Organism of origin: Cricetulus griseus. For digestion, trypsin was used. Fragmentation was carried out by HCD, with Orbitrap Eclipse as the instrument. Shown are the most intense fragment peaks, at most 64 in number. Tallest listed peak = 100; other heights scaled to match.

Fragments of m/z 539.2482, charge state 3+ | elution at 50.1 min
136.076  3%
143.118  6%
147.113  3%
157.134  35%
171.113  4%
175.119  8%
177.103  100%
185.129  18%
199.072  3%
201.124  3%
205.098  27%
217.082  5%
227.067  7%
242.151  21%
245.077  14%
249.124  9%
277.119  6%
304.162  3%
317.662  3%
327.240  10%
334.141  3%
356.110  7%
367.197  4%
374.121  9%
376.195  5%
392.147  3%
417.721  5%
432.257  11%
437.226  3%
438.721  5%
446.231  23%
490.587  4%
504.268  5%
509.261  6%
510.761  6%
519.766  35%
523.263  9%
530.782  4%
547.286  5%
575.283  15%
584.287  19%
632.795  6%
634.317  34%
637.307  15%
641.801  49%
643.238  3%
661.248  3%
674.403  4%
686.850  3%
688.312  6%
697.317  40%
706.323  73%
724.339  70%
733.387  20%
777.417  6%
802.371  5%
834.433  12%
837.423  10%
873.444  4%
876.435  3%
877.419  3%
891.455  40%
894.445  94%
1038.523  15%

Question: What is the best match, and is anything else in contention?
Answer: GFEDEFGTVSDKER (firm)

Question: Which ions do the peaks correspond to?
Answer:
175.119  y1
177.103  a2
201.124  internal-TV
205.098  b2
217.082  internal-ED-28
227.067  internal-ED-18
245.077  internal-ED
249.124  internal-FE-28
277.119  internal-FE
304.162  y2
317.662  y5^2
334.141  b3
356.110  internal-EDE-18
367.197  y6^2
374.121  internal-EDE
392.147  internal-FED
417.721  y7^2
432.257  y3
437.226  y8-18^2
446.231  y8^2
510.761  y9-18^2
519.766  y9^2
547.286  y4
575.283  y10-18^2
584.287  y10^2
632.795  y11-18^2
634.317  y5
641.801  y11^2
697.317  y12-18^2
706.323  y12^2
733.387  y6
834.433  y7
873.444  y8-18
891.455  y8
1038.523  y9
Further peaks fit a co-eluting peptide: ALGLSNFNSR [z=2] - b2 185.129, b3 242.151, y3 376.195, y4 523.263, y5 637.307, y6 724.339, y7 837.423, y8 894.445